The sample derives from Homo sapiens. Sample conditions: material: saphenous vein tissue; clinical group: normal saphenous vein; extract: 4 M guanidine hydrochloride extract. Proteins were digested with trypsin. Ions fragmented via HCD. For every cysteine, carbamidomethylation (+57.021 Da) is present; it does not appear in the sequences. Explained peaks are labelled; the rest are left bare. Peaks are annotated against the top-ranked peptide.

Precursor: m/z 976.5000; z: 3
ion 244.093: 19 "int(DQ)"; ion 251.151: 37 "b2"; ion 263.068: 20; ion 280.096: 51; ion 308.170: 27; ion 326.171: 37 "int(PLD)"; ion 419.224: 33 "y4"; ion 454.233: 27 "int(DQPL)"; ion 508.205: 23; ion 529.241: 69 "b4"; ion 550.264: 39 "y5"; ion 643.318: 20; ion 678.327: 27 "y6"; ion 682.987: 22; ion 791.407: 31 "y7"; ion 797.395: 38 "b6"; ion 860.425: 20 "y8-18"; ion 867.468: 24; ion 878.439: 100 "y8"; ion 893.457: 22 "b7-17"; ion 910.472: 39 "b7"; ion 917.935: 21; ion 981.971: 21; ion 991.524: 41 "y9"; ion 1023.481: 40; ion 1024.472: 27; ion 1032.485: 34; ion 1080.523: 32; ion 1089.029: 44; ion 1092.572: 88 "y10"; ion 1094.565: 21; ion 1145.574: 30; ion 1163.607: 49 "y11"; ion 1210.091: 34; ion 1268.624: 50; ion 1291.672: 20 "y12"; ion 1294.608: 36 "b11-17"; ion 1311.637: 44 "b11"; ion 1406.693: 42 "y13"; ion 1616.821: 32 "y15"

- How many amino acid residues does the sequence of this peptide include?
  26 amino acid residues.

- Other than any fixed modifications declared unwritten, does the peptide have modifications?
  Yes: carbamylation on K6.

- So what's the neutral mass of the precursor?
  First m/z − 1.00728, then × 3: 2926.478 Da.

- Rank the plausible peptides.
  * HLYDPK[Carbamyl]LGTDQPLDQATISLQMGTNK: fairly high, 90%

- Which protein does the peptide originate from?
  Calponin-1 (CNN1, P51911), residues 187 to 212.